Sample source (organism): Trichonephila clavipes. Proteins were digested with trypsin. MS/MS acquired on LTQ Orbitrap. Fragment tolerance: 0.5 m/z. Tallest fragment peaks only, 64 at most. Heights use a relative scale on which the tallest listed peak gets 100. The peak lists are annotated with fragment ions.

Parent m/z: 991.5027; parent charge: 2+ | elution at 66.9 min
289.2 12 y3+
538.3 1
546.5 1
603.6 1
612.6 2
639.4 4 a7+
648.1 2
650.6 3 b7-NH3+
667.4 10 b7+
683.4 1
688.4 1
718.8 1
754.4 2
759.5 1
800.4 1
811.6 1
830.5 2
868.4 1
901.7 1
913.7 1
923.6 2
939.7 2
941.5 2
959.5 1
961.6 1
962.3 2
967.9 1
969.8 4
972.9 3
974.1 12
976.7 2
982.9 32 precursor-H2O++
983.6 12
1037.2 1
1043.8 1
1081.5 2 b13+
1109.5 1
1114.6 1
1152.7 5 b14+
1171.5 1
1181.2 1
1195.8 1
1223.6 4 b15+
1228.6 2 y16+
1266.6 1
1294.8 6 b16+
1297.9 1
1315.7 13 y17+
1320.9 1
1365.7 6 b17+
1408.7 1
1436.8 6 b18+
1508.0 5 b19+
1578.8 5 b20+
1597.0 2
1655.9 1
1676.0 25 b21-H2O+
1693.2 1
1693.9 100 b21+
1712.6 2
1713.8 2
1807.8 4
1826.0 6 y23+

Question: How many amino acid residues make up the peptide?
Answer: Length: 24 residues.

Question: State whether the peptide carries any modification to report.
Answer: No, none to report.

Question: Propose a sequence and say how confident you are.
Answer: RLGPGGESGGAAAAAAAAAADGGR (confidence 90%)

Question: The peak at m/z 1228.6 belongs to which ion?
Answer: m/z 1228.6 = y16+; the last 16 residues (GGAAAAAAAAAADGGR), charge 1+.